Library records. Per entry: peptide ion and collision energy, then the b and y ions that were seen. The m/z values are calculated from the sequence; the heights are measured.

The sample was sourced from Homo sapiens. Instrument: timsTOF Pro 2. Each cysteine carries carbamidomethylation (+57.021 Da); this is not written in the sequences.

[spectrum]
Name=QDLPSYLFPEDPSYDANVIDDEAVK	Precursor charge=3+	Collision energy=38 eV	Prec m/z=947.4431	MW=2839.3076
# MZ	I(rel)	Annotation
446.26	64	y4
676.32	56	y12++
704.33	55	b6
768.36	58	y14++
789.40	10	y7
817.41	37	b7
888.47	46	y8
938.93	72	y17++
964.48	27	b8
1002.51	9	y9
1188.57	48	y11
1299.12	79	y23++
1305.60	100	b11

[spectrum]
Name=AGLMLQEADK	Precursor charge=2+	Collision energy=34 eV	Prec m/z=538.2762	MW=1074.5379
# MZ	I(rel)	Annotation
333.18	62	y3
373.19	70	b4
462.22	68	y4
590.28	65	y5
703.36	23	y6
834.40	100	y7

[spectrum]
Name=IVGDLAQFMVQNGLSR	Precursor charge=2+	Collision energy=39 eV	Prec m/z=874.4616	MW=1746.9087
# MZ	I(rel)	Annotation
262.15	37	y2
385.21	100	b4
432.26	38	y4
498.29	36	b5
546.30	40	y5
569.33	45	b6
674.36	57	y6
697.39	16	b7
773.43	28	y7
844.46	19	b8
904.47	31	y8
975.50	30	b9
1051.54	31	y9
1074.57	11	b10
1179.59	32	y10
1202.62	37	b11
1250.63	51	y11
1363.72	19	y12
1478.74	44	y13
1486.77	14	b14
1535.76	20	y14

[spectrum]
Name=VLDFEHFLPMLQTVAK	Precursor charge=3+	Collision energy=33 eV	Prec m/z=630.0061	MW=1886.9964
# MZ	I(rel)	Annotation
218.15	17	y2
317.22	6	y3
328.19	20	b3
371.18	14	b6++
395.73	12	y7++
418.27	26	y4
444.25	37	y8++
444.72	28	b7++
475.26	18	b4
501.26	16	b8++
546.32	23	y5
549.78	12	b9++
604.30	12	b5
615.30	18	b10++
642.86	23	y11++
659.41	27	y6
707.38	21	y12++
741.36	26	b6
780.92	26	y13++
786.40	26	b13++
790.45	37	y7
835.93	23	b14++
838.43	45	y14++
871.45	10	b15++
887.50	100	y8
888.43	31	b7
894.97	58	y15++
1000.59	16	y9
1001.51	22	b8
1098.56	10	b9
1147.65	8	y10
1229.60	12	b10
1284.71	8	y11
1342.69	8	b11
1413.76	9	y12

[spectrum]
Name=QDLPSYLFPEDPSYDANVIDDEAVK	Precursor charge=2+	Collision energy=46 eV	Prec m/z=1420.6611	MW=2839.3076
# MZ	I(rel)	Annotation
704.33	15	b6
817.41	62	b7
964.48	100	b8
1073.55	88	y10
1535.72	87	y14